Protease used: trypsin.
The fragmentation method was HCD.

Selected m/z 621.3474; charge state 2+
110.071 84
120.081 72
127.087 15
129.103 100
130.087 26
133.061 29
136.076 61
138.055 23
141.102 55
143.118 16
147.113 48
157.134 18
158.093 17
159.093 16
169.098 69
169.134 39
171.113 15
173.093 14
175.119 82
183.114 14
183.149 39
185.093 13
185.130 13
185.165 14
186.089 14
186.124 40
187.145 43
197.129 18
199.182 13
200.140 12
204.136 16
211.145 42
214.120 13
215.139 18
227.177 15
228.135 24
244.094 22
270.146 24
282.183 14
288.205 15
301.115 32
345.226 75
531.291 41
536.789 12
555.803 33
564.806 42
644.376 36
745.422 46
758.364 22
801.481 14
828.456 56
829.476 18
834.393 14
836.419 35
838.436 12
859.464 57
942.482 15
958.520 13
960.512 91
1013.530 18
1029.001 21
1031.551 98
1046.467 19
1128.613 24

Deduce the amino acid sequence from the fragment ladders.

For the precursor at m/z 621.3474 in charge state 2+, the neutral mass is 1240.680 Da.

Take water plus a proton (19.018) as the start and read the y series from the C-terminus:
y1 175.119: +156.101 = R
y2 288.205: +113.086 = L/I
y3 345.226: +57.021 = G
y? 531.291: +186.065 = maybe W, or A + D, or E + G; order not shown
y? 644.376: +113.085 = L/I
y? 745.422: +101.046 = T
y? 859.464: +114.042 = N
y? 960.512: +101.048 = T
y? 1031.551: +71.039 = A
y? 1128.613: +97.062 = P
Subtracting the last y ion from MH+: 113.07 = L/I

Reading the b ions from the N-terminus, with a proton (1.007) as the start:
b2 211.145: +210.138 = maybe L/I + P; order not shown
b3 282.183: +71.038 = A

So far the sequence reads LPATNTL<gap 186.065>GLR, with masses in place of the unread parts. Mass does not tell L from I, so L stands for either.

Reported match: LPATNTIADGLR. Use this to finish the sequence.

186.065: AD, 186.064 by calculation
Calculated mass 1240.678 Da; observed 1240.680 Da.

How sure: firm
Interpreted peaks:
175.12	y1 +R
288.21	y2 +L
345.23	y3 +G
531.29	y5 +AD
644.38	y6 +I
745.42	y7 +T
859.46	y8 +N
960.51	y9 +T
1031.55	y10 +A
1128.61	y11 +P
564.81	y11^2+
211.15	b2 +LP
282.18	b3 +A
158.09	y1-17
1013.53	y10-18
555.80	y11-18^2+
183.15	a2
244.09	int. ADG
270.15	int. PAT